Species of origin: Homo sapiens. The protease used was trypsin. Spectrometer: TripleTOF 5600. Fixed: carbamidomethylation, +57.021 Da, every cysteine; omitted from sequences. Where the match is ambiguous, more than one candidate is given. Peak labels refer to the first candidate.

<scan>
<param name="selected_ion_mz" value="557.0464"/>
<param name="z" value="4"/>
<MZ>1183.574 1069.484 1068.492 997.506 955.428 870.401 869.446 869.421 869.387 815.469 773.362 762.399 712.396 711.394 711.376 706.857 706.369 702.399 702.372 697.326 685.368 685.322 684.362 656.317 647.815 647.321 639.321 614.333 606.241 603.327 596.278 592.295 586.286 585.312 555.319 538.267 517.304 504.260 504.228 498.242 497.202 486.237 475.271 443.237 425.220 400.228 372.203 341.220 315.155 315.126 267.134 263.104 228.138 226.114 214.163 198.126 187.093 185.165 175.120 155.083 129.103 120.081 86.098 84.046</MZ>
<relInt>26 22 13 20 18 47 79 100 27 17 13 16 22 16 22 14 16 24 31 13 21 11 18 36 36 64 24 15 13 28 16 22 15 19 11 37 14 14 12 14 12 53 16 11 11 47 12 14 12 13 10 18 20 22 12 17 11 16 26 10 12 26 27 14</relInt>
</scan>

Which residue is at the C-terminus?
Arginine, R.

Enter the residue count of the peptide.
Residue count: 19.

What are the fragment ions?
84.046 -> Imm-Q-17 | 86.098 -> Imm-L/I | 120.081 -> Imm-F | 175.120 -> y(1) | 187.093 -> y(3)-18^2 | 263.104 -> int. FD | 341.220 -> int. IVQ | 486.237 -> b(4)-18 | 538.267 -> y(4) | 585.312 -> b(5)-18 | 586.286 -> b(5)-17 | 592.295 -> y(10)^2 | 647.321 -> y(11)-18^2 | 647.815 -> y(11)-17^2 | 656.317 -> y(11)^2 | 684.362 -> b(6)-18 | 685.322 -> y(5) | 685.368 -> b(6)-17 | 702.372 -> b(6) | 762.399 -> y(13)^2 | 815.469 -> b(7) | 869.421 -> y(7) | 997.506 -> y(8) | 1183.574 -> y(10)

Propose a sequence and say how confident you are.
QLFDVVIVQADKPSFFTDR
Estimated probability: 99%